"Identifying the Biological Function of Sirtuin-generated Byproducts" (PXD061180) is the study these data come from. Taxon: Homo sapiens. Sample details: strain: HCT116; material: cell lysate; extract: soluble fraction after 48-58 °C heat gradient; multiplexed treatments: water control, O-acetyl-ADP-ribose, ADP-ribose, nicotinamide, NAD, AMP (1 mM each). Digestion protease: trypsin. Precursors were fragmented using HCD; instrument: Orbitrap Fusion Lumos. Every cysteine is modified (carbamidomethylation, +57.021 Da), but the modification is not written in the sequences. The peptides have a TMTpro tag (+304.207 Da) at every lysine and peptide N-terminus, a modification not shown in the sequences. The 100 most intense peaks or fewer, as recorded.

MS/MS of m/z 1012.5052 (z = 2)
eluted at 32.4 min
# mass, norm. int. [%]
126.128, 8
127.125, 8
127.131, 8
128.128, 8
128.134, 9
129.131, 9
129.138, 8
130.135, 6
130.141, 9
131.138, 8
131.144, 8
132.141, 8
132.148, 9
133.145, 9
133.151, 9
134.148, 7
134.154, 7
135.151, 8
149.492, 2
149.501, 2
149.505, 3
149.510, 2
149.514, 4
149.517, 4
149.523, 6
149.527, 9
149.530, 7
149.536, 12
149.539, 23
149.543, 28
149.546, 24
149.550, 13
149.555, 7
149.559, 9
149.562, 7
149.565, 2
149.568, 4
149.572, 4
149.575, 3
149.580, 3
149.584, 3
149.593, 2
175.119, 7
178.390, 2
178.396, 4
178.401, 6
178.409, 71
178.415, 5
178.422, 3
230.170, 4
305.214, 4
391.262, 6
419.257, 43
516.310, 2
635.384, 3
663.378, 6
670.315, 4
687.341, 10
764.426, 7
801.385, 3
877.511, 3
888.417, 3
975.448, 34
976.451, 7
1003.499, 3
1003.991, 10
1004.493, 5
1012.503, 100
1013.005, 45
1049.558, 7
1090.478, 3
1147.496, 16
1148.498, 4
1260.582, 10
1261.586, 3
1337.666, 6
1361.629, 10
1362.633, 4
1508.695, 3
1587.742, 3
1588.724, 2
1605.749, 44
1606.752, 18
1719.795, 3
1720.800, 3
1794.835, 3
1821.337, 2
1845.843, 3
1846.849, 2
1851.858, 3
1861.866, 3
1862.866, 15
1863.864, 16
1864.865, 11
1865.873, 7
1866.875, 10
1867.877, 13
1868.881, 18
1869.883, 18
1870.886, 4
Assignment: NPFTLGDSSNPGQTER, 99%
Mods: only the fixed ones
Chemical formula: C79[13C]7H135N23[15N]2O31
Precursor mass error: +1.3 ppm
Explained intensity: 59%
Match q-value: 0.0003
From protein: Zinc finger protein ZPR1 (ZPR1, O75312)
Position in protein: 368-383
Organism: Homo sapiens
Peak labels: 175.119 [y1], 687.341 [y6], 801.385 [y7], 888.417 [y8], 975.448 [y9], 1090.478 [y10], 1147.496 [y11], 1260.582 [y12], 1361.629 [y13], 1508.695 [y14], 1605.749 [y15], 419.257 [b1], 516.310 [b2], 663.378 [b3], 764.426 [b4], 877.511 [b5], 1049.558 [b7], 1337.666 [b10], 670.315 [y6-17], 1587.742 [y15-18], 1588.724 [y15-17], 391.262 [a1], 635.384 [a3], 1003.499 [prec-18(2+)], 1003.991 [prec-17(2+)], 1012.503 [prec(2+)], 305.214 [tag ion], 126.128 [reporter], 127.125 [reporter], 127.131 [reporter], 128.128 [reporter], 128.134 [reporter], 129.131 [reporter], 129.138 [reporter], 130.135 [reporter], 130.141 [reporter], 131.138 [reporter], 131.144 [reporter], 132.141 [reporter], 132.148 [reporter], 133.145 [reporter], 133.151 [reporter], 134.148 [reporter], 134.154 [reporter], 135.151 [reporter], 976.451 [y9+i], 1004.493 [prec-17(2+)+i], 1013.005 [prec(2+)+i], 1148.498 [y11+i], 1261.586 [y12+i], 1362.633 [y13+i], 1606.752 [y15+i]